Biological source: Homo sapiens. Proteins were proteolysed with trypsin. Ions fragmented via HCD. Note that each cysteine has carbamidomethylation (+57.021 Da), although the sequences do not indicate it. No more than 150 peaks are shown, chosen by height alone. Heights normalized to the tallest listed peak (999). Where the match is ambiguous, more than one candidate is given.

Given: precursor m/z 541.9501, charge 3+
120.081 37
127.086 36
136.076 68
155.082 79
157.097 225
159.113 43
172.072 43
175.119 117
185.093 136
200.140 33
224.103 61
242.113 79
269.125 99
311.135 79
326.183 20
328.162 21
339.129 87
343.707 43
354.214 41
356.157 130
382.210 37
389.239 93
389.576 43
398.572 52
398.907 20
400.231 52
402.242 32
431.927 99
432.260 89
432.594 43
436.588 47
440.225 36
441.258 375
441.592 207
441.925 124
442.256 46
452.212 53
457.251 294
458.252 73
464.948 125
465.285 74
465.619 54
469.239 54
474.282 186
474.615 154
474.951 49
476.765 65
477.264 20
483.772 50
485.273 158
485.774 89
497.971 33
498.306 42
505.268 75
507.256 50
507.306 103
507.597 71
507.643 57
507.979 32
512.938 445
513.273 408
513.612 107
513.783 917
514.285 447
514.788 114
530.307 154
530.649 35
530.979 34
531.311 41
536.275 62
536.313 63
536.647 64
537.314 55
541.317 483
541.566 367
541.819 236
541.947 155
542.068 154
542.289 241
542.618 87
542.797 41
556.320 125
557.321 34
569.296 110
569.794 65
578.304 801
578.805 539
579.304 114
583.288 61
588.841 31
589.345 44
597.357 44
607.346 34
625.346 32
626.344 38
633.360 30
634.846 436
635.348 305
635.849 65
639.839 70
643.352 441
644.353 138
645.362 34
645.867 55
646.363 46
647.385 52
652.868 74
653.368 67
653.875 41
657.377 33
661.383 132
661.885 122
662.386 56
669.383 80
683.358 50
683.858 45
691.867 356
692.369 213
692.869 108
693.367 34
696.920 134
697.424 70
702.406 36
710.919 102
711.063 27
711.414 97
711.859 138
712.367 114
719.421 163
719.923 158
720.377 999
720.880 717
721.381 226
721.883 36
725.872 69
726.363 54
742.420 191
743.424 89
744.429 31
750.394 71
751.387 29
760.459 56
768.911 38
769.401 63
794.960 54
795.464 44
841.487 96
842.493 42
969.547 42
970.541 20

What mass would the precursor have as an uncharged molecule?
1622.828 Da, where the mass equals 3 times (m/z − 1.00728).

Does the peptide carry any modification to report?
Yes, the peptide bears methylation on R13.

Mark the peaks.
175.119,y1
343.707,y7++
485.273,y9++
513.783,y10++
578.304,y11++
634.846,y12++
691.867,y13++
720.377,y14++
768.911,y15++
512.938,y15+++
185.093,b2
242.113,b3
356.157,b4
469.239,b5
669.383,y7-NH3
505.268,y10-NH3++
569.296,y11-H2O++
683.358,y13-NH3++
711.859,y14-NH3++
224.103,b3-H2O
339.129,b4-NH3
452.212,b5-NH3
157.097,a2
328.162,a4
536.275,prec-NH3+++
541.947,prec+++
127.086,int(PG-CO)
155.082,int(PG)
172.072,int(GN)
269.125,int(PGN)
382.210,int(PGNL)
485.774,y9++ 13C
513.273,y15+++ 13C
513.612,y15+++ 13C2
514.285,y10++ 13C
514.788,y10++ 13C2
569.794,y11-H2O++ 13C
578.805,y11++ 13C
579.304,y11++ 13C2
635.348,y12++ 13C
635.849,y12++ 13C2
683.858,y13-NH3++ 13C
692.369,y13++ 13C
692.869,y13++ 13C2
693.367,y13++ 13C3
712.367,y14-NH3++ 13C
720.880,y14++ 13C
721.381,y14++ 13C2
721.883,y14++ 13C3

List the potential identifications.
* SPGNLEGPWGGGR[+14.0157]GLR - 99%